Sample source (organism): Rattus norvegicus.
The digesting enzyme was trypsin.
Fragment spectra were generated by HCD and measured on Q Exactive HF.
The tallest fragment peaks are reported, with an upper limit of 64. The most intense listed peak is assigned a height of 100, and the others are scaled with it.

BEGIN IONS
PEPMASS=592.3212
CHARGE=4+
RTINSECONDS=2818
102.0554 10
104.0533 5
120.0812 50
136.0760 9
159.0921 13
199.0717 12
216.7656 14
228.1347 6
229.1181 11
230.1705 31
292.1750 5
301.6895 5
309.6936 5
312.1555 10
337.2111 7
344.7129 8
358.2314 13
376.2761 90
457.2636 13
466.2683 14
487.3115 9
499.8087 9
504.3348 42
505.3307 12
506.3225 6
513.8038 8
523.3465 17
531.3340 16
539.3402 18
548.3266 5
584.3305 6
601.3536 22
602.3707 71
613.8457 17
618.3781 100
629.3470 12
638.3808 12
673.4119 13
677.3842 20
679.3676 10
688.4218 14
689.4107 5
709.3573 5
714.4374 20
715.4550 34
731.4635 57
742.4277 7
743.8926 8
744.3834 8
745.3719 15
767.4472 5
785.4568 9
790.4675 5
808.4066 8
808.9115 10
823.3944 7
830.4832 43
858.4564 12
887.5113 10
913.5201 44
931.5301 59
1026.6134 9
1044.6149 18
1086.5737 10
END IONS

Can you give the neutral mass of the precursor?
Mass (neutral) 2365.256 Da, computed as (m/z − 1.00728) × 4.

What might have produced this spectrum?
(+229.16)-K(+229.16)FYEAEMEELDFK(+229.16), 99%

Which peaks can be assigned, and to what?
102.06 -> immonium E, 104.05 -> immonium M, 120.08 -> immonium F, 136.08 -> immonium Y, 230.17 -> intact tag, 376.28 -> y1, 506.32 -> y2-17, 513.80 -> b4^2+, 523.35 -> y2, 613.85 -> b6^2+, 638.38 -> y3, 679.37 -> b7^2+, 743.89 -> b8^2+, 808.41 -> b9^2+, 808.91 -> b9^2+ isotope, 1026.61 -> b4

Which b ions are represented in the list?
b4, b6, b7, b8 and b9.

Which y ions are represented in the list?
y1, y2 and y3.

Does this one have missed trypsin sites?
Cleavage was missed after K1, for a total of 1.